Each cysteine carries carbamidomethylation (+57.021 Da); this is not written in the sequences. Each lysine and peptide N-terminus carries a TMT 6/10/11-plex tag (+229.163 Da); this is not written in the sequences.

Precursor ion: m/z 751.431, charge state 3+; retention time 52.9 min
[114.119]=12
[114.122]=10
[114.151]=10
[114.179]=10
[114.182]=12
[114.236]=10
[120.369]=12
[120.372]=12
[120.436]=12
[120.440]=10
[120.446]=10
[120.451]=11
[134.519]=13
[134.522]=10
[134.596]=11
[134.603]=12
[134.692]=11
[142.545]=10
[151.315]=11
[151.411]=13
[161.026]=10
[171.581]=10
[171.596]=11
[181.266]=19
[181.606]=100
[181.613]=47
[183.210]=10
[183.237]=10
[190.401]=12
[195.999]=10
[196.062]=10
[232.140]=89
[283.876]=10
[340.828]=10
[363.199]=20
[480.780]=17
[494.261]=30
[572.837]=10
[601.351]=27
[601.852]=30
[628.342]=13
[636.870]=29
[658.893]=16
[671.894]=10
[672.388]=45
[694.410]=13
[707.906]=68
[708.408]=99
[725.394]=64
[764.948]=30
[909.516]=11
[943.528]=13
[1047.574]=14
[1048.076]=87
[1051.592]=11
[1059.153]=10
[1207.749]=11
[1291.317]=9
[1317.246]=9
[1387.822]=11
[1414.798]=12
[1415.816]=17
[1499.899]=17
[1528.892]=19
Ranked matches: {"GFTRPTAIQAAAIPPALDGR": "fairly confident"}
Formula: C98[13C]4H167N28[15N]O28
Calculated monoisotopic mass: 2251.2640 Da
Bond coverage: 8 of 19
Protein match: ATP-dependent RNA helicase SrmB (srmB, P21507)
Organism: Escherichia coli
Precursor neutral mass: 2251.271 Da
Order taken from the database: G1-A7, I8-Q9, P15-D18, G19-R20
Fragment annotation:
[114.119]=12 (unassigned)
[114.122]=10 (unassigned)
[114.151]=10 (unassigned)
[114.179]=10 (unassigned)
[114.182]=12 (unassigned)
[114.236]=10 (unassigned)
[120.369]=12 (unassigned)
[120.372]=12 (unassigned)
[120.436]=12 (unassigned)
[120.440]=10 (unassigned)
[120.446]=10 (unassigned)
[120.451]=11 (unassigned)
[134.519]=13 (unassigned)
[134.522]=10 (unassigned)
[134.596]=11 (unassigned)
[134.603]=12 (unassigned)
[134.692]=11 (unassigned)
[142.545]=10 (unassigned)
[151.315]=11 (unassigned)
[151.411]=13 (unassigned)
[161.026]=10 (unassigned)
[171.581]=10 (unassigned)
[171.596]=11 (unassigned)
[181.266]=19 (unassigned)
[181.606]=100 (unassigned)
[181.613]=47 (unassigned)
[183.210]=10 (unassigned)
[183.237]=10 (unassigned)
[190.401]=12 (unassigned)
[195.999]=10 (unassigned)
[196.062]=10 (unassigned)
[232.140]=89 (y2+)
[283.876]=10 (unassigned)
[340.828]=10 (unassigned)
[363.199]=20 (y7++)
[480.780]=17 (b7++)
[494.261]=30 (internal PPALD)
[572.837]=10 (unassigned)
[601.351]=27 (b9++)
[601.852]=30 (b9++ iso1)
[628.342]=13 (y6+)
[636.870]=29 (b10++)
[658.893]=16 (unassigned)
[671.894]=10 (unassigned)
[672.388]=45 (b11++)
[694.410]=13 (unassigned)
[707.906]=68 (b12++)
[708.408]=99 (b12++ iso1)
[725.394]=64 (y7+)
[764.948]=30 (unassigned)
[909.516]=11 (y9+)
[943.528]=13 (b7-NH3+)
[1047.574]=14 (unassigned)
[1048.076]=87 (unassigned)
[1051.592]=11 (y11+)
[1059.153]=10 (unassigned)
[1207.749]=11 (unassigned)
[1291.317]=9 (unassigned)
[1317.246]=9 (unassigned)
[1387.822]=11 (unassigned)
[1414.798]=12 (b12+)
[1415.816]=17 (unassigned)
[1499.899]=17 (unassigned)
[1528.892]=19 (unassigned)

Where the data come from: Sample species: Escherichia coli. Sample details: strain: DH5-alpha; material: cell lysate digest; medium: LB broth. Cleaved with trypsin. Instrument: Orbitrap Fusion; fragmentation: HCD.